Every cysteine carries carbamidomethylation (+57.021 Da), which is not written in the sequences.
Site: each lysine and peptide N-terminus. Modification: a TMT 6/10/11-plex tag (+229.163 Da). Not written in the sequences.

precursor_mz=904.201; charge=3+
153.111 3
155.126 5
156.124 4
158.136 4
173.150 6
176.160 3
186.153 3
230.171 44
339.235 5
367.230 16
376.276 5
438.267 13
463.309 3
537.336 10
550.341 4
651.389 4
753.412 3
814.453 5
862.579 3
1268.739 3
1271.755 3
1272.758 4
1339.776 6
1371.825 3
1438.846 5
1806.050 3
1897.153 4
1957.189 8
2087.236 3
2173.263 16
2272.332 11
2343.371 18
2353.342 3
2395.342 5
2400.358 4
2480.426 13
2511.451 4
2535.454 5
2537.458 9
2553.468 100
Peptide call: HAVSEGTKAVTKYTSSK (confident, 99%)
Share of listed intensity explained: 37%; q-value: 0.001; Stretches of unproven order: G6-K8, T11-K12
Identified fragments:
* 230.171 = cleaved tag
* 339.235 = a_1
* 367.230 = b_1
* 376.276 = y_1
* 438.267 = b_2
* 463.309 = y_2
* 537.336 = b_3
* 550.341 = y_3
* 651.389 = y_4
* 753.412 = b_5
* 814.453 = y_5
* 1268.739 = b_8
* 1272.758 = y_7
* 1339.776 = b_9
* 1371.825 = y_8
* 1438.846 = b_10
* 1897.153 = b_12
* 2087.236 = y_13

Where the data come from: The sample was taken from Homo sapiens. Experimental condition: strain: iPSC line with NKX2-1 GFP and SFTPC tdTomato reporters; material: iPSC-derived alveolar epithelial type 2 cells; genotype: doxycycline-inducible KRAS G12D in AAVS1; extract: whole proteome; tmt mix: doxycycline vs vehicle. Protease for the digest: trypsin. The mass spectrometer used for acquisition was Q Exactive HF-X. Multiply charged fragments may be listed at their singly charged m/z, since the data were charge-deconvoluted.